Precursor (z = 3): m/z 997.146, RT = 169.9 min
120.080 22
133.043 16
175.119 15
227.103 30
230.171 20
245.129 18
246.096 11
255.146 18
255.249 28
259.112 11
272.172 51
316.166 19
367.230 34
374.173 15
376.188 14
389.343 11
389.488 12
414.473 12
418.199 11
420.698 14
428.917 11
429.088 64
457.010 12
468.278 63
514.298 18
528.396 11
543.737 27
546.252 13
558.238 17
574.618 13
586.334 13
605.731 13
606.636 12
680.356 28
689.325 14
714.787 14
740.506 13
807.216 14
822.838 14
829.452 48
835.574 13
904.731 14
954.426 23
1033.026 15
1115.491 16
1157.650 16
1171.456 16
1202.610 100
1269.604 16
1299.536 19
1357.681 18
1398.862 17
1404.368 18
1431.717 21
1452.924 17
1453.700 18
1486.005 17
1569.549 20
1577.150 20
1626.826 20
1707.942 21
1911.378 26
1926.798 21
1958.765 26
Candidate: (+229.16)-HTPDC(+57.02)NC(+57.02)QGFIDLPEFPFALEPR
Confidence: 99%
Lower-ranked matches: none found
Chemical formula: C131[13C]4H198N33[15N]O39S2; Theoretical neutral mass: 2988.4101 Da; Backbone bonds with an ion: 11 of 22; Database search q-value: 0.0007; Observed mass: 2988.416 Da; Peptide ends: one end was not made by the enzyme
Ion assignments:
120.080 22 immonium F
133.043 16 immonium C(cam)
175.119 15 y1
227.103 30 ?
230.171 20 tag ion
245.129 18 ?
246.096 11 ?
255.146 18 y2-17
255.249 28 ?
259.112 11 ?
272.172 51 y2
316.166 19 int(PFA)
367.230 34 b1
374.173 15 int(PEF)
376.188 14 int(FID)
389.343 11 ?
389.488 12 ?
414.473 12 ?
418.199 11 ?
420.698 14 b5(2+)
428.917 11 ?
429.088 64 ?
457.010 12 ?
468.278 63 b2
514.298 18 y4
528.396 11 ?
543.737 27 ?
546.252 13 ?
558.238 17 ?
574.618 13 ?
586.334 13 ?
605.731 13 ?
606.636 12 ?
680.356 28 b4
689.325 14 int(PEFPFA)
714.787 14 ?
740.506 13 ?
807.216 14 ?
822.838 14 ?
829.452 48 y7
835.574 13 ?
904.731 14 ?
954.426 23 b6
1033.026 15 ?
1115.491 16 ?
1157.650 16 ?
1171.456 16 ?
1202.610 100 y10
1269.604 16 ?
1299.536 19 b9
1357.681 18 ?
1398.862 17 ?
1404.368 18 ?
1431.717 21 ?
1452.924 17 ?
1453.700 18 ?
1486.005 17 ?
1569.549 20 ?
1577.150 20 ?
1626.826 20 ?
1707.942 21 ?
1911.378 26 ?
1926.798 21 ?
1958.765 26 ?

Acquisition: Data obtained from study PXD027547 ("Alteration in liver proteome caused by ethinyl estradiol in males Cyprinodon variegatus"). Material from Cyprinodon variegatus was analysed. The study asks how the synthetic estrogen ethinyl estradiol changes the liver proteome of adult male sheepshead minnow. Fish were exposed to 100 ng/L ethinyl estradiol or a DMSO solvent control for 7 days. Five pools per treatment, each of three fish, were labelled in one TMT10-plex set and split into 8 fractions. The sample: run type: fraction series; material: liver; sex: male; TMT mix: 5 ethinyl estradiol 100 ng/L pools and 5 solvent control (DMSO) pools; time: 7 days exposure. Cleavage enzyme: trypsin. MS instrument: LTQ Orbitrap Elite.